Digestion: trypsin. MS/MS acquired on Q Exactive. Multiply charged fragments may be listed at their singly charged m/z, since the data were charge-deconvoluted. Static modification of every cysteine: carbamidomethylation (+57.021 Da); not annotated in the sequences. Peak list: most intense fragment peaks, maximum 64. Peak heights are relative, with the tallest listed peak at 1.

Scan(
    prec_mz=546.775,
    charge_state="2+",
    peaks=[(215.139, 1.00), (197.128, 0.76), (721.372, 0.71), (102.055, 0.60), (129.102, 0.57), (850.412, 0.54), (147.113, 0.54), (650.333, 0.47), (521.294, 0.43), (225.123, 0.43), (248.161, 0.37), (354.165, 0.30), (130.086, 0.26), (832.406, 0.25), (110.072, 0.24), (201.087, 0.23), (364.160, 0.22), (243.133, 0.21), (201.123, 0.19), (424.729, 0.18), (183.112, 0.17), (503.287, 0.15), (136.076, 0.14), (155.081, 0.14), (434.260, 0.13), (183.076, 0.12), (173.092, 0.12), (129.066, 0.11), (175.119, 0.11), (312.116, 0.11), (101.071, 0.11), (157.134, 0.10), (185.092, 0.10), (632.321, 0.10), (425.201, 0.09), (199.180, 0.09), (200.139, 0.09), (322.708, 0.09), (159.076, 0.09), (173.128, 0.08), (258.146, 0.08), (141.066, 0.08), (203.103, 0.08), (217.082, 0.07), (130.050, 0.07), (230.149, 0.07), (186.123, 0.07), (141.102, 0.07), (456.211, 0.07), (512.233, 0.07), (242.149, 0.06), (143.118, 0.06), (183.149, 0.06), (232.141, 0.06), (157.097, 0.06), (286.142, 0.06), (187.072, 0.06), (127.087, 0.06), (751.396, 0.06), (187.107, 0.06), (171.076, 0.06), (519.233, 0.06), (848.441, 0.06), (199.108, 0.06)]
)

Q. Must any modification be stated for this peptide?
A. No, none.

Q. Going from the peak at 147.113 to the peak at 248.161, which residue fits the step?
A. A difference of 101.048 is observed; it matches threonine (T), residue mass 101.048.

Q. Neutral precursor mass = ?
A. Taking the proton mass 1.00728 off the m/z and then multiplying by 2 gives 1091.535 Da.

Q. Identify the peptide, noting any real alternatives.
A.
1. ELEAESSVTK - almost certain, 99%

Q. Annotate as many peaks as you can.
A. 215.139 -> a2; 721.372 -> y7; 102.055 -> a1; 129.102 -> y1-H2O; 850.412 -> y8; 147.113 -> y1; 650.333 -> y6; 521.294 -> y5; 225.123 -> b2-H2O; 248.161 -> y2; 354.165 -> b3-H2O; 130.086 -> y1-NH3; 832.406 -> y8-H2O; 201.087 -> int(EA); 243.133 -> b2; 201.123 -> int(VT); 183.112 -> int(VT-H2O); 503.287 -> y5-H2O; 434.260 -> y4; 183.076 -> int(EA-H2O); 173.092 -> int(EA-CO); 632.321 -> y6-H2O; 425.201 -> b4-H2O; 173.128 -> int(VT-CO); 217.082 -> int(ES); 230.149 -> y2-H2O; 187.107 -> int(SV)